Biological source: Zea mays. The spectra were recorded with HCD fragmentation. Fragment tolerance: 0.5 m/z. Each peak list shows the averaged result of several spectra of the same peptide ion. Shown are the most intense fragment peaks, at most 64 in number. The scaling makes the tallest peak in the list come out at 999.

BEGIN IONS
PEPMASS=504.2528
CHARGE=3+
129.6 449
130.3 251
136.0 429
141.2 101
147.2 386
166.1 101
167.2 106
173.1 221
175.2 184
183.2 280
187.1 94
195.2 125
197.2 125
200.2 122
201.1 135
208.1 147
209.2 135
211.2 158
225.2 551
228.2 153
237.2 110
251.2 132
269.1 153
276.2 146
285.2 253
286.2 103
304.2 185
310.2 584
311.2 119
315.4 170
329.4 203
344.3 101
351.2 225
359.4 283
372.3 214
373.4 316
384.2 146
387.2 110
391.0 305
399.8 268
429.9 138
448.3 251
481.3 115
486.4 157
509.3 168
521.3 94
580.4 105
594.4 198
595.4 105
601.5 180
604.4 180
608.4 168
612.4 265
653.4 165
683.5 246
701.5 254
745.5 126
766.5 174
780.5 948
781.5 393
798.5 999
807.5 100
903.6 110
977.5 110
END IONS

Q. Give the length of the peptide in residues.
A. The peptide is 12 residues long.

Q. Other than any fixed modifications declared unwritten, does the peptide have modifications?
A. None.

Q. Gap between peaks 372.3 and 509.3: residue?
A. Difference 137.0, in line with histidine (H) (residue mass 137.1).

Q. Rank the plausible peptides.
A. SHFHVHLLDDYK (confident, 99%)

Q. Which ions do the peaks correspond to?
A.
- Imm-Y, 136.0
- y1, 147.2
- a2, 197.2
- b2, 225.2
- y2, 310.2
- a3, 344.3
- b3, 372.3
- b6 2+, 373.4
- b7 2+ or y10 3+, 429.9
- b8 2+, 486.4
- b4, 509.3
- b10 2+, 601.5
- b5, 608.4
- y5, 653.4
- b6, 745.5
- y6, 766.5
- y7, 903.6